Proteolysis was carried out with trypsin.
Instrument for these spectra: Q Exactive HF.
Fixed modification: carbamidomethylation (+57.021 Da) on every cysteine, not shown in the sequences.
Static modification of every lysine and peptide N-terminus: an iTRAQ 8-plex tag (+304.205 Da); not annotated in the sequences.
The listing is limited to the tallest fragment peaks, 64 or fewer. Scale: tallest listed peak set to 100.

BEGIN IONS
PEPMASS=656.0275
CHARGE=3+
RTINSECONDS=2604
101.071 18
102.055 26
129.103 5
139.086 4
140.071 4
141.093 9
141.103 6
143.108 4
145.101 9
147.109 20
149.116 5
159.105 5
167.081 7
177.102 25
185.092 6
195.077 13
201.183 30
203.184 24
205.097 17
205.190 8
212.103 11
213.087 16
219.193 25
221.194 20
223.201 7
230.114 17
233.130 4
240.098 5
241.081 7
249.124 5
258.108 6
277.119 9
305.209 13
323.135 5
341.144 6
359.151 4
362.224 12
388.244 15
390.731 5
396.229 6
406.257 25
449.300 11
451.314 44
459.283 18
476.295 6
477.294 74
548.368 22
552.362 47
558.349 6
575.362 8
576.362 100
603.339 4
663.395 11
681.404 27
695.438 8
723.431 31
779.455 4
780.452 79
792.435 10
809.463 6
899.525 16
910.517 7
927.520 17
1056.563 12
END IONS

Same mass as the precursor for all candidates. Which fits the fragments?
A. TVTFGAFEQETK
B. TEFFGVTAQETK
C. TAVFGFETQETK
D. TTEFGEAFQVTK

Select C (TAVFGFETQETK).

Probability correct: 99%
Annotation: immonium Q 101.07 | immonium E 102.06 | internal-FG-28 177.10 | internal-FG 205.10 | internal-TQ-18 212.10 | internal-TQ 230.11 | internal-QE-18 240.10 | internal-FE-28 249.12 | internal-QE 258.11 | internal-FE 277.12 | cleaved tag 305.21 | y4-18^2 396.23 | b1 406.26 | a2 449.30 | y1 451.31 | b2-18 459.28 | b2 477.29 | a3 548.37 | y2 552.36 | b3-18 558.35 | b3 576.36 | y3-18 663.40 | y3 681.40 | a4 695.44 | b4 723.43 | b5 780.45 | y4-17 792.44 | y4 809.46 | a6 899.53 | y5 910.52 | b6 927.52 | b7 1056.56